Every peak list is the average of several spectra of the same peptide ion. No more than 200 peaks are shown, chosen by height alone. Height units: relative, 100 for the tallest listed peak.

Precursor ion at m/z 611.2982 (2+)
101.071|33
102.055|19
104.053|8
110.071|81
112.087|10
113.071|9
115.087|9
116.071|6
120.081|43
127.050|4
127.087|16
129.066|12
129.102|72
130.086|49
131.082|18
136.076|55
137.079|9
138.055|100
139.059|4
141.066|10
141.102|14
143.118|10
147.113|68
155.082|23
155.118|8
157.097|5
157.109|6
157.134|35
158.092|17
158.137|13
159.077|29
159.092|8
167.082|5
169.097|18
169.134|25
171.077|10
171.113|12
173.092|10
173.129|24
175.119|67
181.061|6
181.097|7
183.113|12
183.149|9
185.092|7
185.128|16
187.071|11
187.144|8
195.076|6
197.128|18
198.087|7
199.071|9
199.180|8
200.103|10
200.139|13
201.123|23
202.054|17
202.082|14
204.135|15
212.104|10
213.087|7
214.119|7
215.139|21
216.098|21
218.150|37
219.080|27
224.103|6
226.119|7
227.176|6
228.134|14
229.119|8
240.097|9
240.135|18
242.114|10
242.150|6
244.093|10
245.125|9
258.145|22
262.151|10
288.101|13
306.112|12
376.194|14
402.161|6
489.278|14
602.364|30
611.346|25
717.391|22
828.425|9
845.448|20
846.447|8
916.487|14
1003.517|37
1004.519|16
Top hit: AM(ox)SAQDLLNSR
Confidence in the match: 99%
Modified residues: oxidation on M2
Chemical formula: C48H84N16O19S
Cleavages seen: 9 of 10
From protein: Methionyl-tRNA formyltransferase (fmt, P23882)
Taxon: Escherichia coli
Residues whose order the peaks leave open: A1-M2
Ion assignments: 175.119: y1; 1003.517: y9; 101.071: Q immonium; 602.364: y5; 219.080: b2; 155.082: b2-64; 717.391: y6; 845.448: y7; 158.092: y1-17; 1004.519: y9 iso1; 489.278: y4; 376.194: y3; 916.487: y8; 288.101: b3-18; 306.112: b3; 262.151: y2; 112.087: R-17 immonium; 242.114: b3-64; 245.125: y2-17; 104.053: M immonium; 846.447: y7 iso1; 157.109: y1-18; 402.161: internal SAQD

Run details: The origin of the sample is Escherichia coli. The fragments were produced by HCD.